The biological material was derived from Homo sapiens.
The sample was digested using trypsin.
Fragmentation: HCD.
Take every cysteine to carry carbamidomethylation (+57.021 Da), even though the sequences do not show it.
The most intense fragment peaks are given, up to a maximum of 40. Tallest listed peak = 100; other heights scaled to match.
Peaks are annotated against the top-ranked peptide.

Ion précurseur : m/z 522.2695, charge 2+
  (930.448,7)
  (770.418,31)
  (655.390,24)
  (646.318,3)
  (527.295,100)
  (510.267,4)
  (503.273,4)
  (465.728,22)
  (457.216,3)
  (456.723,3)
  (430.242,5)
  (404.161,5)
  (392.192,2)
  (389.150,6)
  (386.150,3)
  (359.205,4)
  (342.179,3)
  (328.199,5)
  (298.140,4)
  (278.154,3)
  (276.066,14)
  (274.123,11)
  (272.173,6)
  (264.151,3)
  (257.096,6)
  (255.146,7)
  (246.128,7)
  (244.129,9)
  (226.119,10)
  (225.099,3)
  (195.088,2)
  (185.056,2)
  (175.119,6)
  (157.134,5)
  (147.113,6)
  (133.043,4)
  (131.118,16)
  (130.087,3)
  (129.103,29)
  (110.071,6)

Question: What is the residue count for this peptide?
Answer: Residue count: 9.

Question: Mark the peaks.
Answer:
175.119: y1 +R
272.173: y2 +P
359.205: y3 +S
430.242: y4 +A
527.295: y5 +P
264.151: y5(2+)
655.390: y6 +K
328.199: y6(2+)
770.418: y7 +D
930.448: y8 +C
465.728: y8(2+)
274.123: b2 +LC
389.150: b3 +D
255.146: y2-NH3
342.179: y3-NH3
510.267: y5-NH3
456.723: y8-H2O(2+)
457.216: y8-NH3(2+)
246.128: a2
244.129: int DK
276.066: int CD
404.161: int CDK
133.043: immonium C(cam)

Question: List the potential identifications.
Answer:
1) LCDKPASPR (99%)

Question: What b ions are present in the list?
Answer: b2 and b3.

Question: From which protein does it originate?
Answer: Disks large homolog 2 (DLG2, Q15700), residues 354 to 362.

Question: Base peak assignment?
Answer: m/z 527.295 is y5: the last 5 residues (PASPR), charge 1+.